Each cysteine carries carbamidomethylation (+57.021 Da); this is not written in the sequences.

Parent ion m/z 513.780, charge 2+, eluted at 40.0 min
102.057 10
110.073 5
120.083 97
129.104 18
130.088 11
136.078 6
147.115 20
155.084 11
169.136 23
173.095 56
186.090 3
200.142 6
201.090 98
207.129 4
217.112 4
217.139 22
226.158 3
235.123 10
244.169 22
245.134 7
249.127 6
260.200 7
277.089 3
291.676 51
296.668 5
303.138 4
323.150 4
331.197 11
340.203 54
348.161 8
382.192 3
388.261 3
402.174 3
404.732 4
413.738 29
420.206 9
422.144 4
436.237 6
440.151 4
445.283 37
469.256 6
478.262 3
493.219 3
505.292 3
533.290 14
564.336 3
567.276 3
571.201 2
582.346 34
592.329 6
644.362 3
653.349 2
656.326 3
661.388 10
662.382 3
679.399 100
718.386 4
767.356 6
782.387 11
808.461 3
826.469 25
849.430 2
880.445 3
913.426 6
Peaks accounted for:
147.115 → y1 +K
260.200 → y2 +L
388.261 → y3 +Q
445.283 → y4 +G
582.346 → y5 +H
291.676 → y5^2+
679.399 → y6 +P
340.203 → y6^2+
826.469 → y7 +F
413.738 → y7^2+
478.262 → y8^2+ +E
201.090 → b2 +AE
348.161 → b3 +F
767.356 → b7
880.445 → b8 +L
129.104 → y1-18
130.088 → y1-17
469.256 → y8-18^2+
173.095 → a2
186.090 → internal GQ
207.129 → internal PH-28
235.123 → internal PH
245.134 → internal FP
323.150 → internal HGQ
382.192 → internal FPH
420.206 → internal PHGQ
436.237 → internal HGQL
533.290 → internal PHGQL
102.057 → imm E
110.073 → imm H
120.083 → imm F
Putative IDs:
* AEFPHGQLK (99%)
Mods: none; Elemental formula: C47H71N13O13; Calculated monoisotopic mass: 1025.5294 Da; Observed mass: 1025.545 Da; Residues whose order the peaks leave open: none

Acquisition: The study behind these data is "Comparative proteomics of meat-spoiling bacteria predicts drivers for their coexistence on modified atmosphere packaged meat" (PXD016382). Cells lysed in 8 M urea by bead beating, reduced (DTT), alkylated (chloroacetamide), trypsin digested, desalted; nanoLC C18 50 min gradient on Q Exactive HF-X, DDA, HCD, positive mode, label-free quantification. Sample conditions: material: bacterial cells; medium: meat simulation medium; time: exponential growth phase. Enzyme: trypsin. MS2 spectra: HCD, acquired on Q Exactive HF-X.